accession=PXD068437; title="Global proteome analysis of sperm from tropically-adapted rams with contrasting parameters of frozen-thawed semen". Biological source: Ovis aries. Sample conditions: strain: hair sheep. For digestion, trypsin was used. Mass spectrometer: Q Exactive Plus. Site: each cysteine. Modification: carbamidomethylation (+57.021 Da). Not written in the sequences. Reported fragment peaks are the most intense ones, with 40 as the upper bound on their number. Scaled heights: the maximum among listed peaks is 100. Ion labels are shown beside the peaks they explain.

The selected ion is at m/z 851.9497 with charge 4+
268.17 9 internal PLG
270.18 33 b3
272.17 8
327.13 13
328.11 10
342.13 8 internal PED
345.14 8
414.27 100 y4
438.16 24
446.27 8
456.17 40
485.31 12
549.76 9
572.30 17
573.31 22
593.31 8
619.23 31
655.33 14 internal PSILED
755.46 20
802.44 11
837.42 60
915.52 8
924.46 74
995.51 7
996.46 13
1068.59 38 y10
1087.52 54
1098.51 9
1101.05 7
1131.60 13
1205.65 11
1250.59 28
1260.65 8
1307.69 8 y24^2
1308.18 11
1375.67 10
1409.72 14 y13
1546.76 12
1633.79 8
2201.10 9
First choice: GIVVTAYSPLGSPDRPWAKPEDPSILEDPGIK (confidence 60%)
Measured neutral mass: 3403.770 Da